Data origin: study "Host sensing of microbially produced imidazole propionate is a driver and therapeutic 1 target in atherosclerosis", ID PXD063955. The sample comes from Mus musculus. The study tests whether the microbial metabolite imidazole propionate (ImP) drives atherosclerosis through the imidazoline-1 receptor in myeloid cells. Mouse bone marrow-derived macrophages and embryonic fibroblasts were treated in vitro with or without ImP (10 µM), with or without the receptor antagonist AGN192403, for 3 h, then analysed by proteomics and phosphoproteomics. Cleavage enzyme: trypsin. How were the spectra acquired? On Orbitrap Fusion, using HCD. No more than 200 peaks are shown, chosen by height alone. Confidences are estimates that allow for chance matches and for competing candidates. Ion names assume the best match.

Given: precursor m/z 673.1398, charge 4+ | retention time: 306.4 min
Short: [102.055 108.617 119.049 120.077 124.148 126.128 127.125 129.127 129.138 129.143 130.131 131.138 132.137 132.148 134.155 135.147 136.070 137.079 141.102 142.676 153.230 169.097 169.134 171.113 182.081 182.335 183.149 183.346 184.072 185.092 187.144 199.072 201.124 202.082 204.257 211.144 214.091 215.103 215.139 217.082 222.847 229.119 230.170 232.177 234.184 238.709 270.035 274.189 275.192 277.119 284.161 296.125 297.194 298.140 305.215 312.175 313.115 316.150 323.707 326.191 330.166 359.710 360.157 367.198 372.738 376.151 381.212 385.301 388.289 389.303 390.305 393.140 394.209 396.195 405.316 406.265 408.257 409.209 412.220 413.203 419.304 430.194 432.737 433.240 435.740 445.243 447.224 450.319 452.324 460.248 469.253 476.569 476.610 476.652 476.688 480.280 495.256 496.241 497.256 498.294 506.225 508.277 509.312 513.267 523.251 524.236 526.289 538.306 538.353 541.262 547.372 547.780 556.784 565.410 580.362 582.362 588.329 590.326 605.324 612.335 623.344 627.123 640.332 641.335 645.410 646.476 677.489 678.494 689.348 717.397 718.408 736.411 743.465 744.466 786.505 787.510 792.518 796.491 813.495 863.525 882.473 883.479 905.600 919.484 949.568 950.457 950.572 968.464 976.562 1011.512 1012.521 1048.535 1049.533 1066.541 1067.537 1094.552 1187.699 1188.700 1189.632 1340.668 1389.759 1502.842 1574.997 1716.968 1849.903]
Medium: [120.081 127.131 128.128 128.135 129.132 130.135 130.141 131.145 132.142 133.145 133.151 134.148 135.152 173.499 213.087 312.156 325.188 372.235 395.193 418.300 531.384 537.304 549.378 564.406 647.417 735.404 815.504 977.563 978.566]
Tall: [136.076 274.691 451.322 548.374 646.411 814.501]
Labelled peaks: 451.322 (y1), 548.374 (y2), 274.691 (y2++), 863.525 (y5), 1187.699 (y8), 418.300 (b1), 531.384 (b2), 646.411 (b3), 743.465 (b4), 814.501 (b5), 977.563 (b6), 1389.759 (b10), 1502.842 (b11), 480.280 (y6-H2O++), 796.491 (b5-H2O), 390.305 (a1), 786.505 (a5), 949.568 (a6), 141.102 (internal PA-CO), 169.097 (internal PA), 183.149 (internal LP-CO), 184.072 (internal NS-H2O), 185.092 (internal DP-CO), 187.144 (internal TL-CO), 199.072 (internal SE-H2O), 201.124 (internal VT), 202.082 (internal NS), 211.144 (internal LP), 213.087 (internal DP), 215.103 (internal DV), 215.139 (internal TL), 217.082 (internal SE), 229.119 (internal LD), 298.140 (internal DVT-H2O), 312.156 (internal PDV), 316.150 (internal DVT), 325.188 (internal PLN), 376.151 (internal YPD), 412.220 (internal PLNS), 413.203 (internal PDVT), 430.194 (internal NSEV), 526.289 (internal PDVTL), 541.262 (internal PLNSE), 623.344 (internal PDVTLP), 640.332 (internal PLNSEV), 102.055 (imm(E)), 136.076 (imm(Y)), 305.215 (tag ion), 126.128 (reporter ion), 127.125 (reporter ion), 127.131 (reporter ion), 128.128 (reporter ion), 128.135 (reporter ion), 129.127 (reporter ion), 129.132 (reporter ion), 129.138 (reporter ion), 129.143 (reporter ion), 130.131 (reporter ion), 130.135 (reporter ion), 130.141 (reporter ion), 131.138 (reporter ion), 131.145 (reporter ion), 132.137 (reporter ion), 132.142 (reporter ion), 132.148 (reporter ion), 133.145 (reporter ion), 133.151 (reporter ion), 134.148 (reporter ion), 134.155 (reporter ion), 135.147 (reporter ion), 135.152 (reporter ion), 137.079 (imm(Y) M+1), 214.091 (internal DP M+1), 275.192 (y2++ M+1), 326.191 (internal PLN M+1), 419.304 (b1 M+1), 452.324 (y1 M+1), 549.378 (y2 M+1), 641.335 (internal PLNSEV M+1), 647.417 (b3 M+1), 744.466 (b4 M+1), 787.510 (a5 M+1), 815.504 (b5 M+1), 950.572 (a6 M+1), 978.566 (b6 M+1), 1188.700 (y8 M+1)
ID: [+304.2071]-ILDPAYPDVTLPLNSEVPK[+304.2071], confident, 99%
Precursor error: +2.4 ppm; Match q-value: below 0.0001; Order taken from the database: P7-T10, P12-N14, S15-V17